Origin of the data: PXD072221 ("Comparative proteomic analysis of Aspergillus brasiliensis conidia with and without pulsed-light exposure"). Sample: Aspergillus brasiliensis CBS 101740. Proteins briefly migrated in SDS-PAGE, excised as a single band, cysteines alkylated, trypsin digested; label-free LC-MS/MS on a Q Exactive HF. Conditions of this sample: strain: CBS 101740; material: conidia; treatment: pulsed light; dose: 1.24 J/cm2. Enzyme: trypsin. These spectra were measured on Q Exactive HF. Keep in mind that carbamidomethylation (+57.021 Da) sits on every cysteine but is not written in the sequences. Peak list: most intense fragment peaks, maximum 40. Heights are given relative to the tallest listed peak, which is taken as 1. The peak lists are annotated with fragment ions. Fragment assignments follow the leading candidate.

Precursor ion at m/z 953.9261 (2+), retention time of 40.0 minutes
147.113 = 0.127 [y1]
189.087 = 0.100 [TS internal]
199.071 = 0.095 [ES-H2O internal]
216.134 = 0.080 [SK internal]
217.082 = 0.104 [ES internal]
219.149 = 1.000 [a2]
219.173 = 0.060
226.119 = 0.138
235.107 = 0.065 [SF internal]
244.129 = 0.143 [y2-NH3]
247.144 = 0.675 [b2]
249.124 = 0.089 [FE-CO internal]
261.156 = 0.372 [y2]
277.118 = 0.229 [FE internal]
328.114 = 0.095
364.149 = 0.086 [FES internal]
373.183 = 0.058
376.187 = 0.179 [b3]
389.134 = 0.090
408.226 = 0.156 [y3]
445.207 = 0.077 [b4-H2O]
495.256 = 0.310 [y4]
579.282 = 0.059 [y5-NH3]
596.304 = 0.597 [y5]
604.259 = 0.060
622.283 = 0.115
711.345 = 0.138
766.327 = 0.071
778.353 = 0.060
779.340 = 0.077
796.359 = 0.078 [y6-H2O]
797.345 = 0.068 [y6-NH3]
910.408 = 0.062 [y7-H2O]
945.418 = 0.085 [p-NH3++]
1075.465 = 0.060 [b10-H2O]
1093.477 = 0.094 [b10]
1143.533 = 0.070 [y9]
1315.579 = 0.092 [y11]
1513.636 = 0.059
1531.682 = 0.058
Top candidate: VFESEGDSKNW[Dioxidation]TSFNK [probable]
Modified residues: dioxidation on W11
Chemical formula: C83H119N21O31
Precursor error: -0.2 ppm
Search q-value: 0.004
From protein: Phosphatidylserine decarboxylase (ASPBRDRAFT_49221, A0A1L9U396)
Location: 142-157
Protein's organism: Aspergillus brasiliensis
Observed mass: 1905.838 Da
Order not fixed by the main ion series: V1-F2, S4-E5, G6-D7, S8-N10